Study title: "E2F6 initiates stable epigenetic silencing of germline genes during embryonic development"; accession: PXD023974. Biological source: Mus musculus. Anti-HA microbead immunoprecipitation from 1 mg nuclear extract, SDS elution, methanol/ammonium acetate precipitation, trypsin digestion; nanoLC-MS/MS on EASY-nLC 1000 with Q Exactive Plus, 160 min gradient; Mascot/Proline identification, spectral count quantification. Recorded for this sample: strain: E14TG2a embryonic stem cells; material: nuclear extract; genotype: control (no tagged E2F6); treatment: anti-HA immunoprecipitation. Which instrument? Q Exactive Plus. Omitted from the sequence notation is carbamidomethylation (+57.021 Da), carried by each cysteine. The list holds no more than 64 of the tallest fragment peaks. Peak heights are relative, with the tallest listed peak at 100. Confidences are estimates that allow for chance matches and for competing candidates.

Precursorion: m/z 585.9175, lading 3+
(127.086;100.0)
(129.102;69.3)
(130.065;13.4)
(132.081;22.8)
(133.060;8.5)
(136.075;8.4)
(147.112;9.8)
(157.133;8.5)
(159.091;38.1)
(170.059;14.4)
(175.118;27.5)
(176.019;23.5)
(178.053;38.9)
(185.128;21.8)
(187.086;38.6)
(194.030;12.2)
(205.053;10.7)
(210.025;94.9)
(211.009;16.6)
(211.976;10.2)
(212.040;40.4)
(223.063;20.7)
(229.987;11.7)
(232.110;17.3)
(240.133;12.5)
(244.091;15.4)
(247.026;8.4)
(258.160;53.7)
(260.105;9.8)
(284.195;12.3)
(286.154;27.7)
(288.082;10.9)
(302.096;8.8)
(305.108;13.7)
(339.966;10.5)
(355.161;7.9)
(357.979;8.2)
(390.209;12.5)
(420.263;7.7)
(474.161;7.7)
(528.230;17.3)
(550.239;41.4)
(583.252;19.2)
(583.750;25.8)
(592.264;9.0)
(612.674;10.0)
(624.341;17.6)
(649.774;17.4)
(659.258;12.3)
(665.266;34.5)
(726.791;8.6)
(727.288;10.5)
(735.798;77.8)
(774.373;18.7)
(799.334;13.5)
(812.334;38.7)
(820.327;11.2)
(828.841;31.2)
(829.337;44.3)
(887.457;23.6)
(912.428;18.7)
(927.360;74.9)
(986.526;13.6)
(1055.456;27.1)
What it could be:
#1 VWGDDQKDFDCNTR, probability 99%
PTMs: only the fixed ones
Formula: C73H106N22O27S
Calculated mass: 1754.7318 Da
Intensity explained: 44%
Bonds covered: 11 of 13
Protein match: Gap junction beta-5 protein (Gjb5, Q02739)
Taxon: Mus musculus
Precursor neutral mass: 1754.731 Da
Fragment annotation:
ion	m/z
y1 +R	175.118
y3 +NT	390.209
y4 +C	550.239
y5 +D	665.266
y6 +F	812.334
y7 +D	927.360
y8 +K	1055.456
y8²⁺	528.230
y9²⁺ +Q	592.264
y10²⁺ +D	649.774
y12²⁺ +GD	735.798
y13²⁺ +W	828.841
b2 +VW	286.154
y9-H2O²⁺	583.252
y9-NH3²⁺	583.750
y12-H2O²⁺	726.791
y12-NH3²⁺	727.288
y13-NH3²⁺	820.327
a2	258.160
internal-GDD	288.082
internal-WGDD	474.161
imm. W	159.091
y13²⁺ 13C	829.337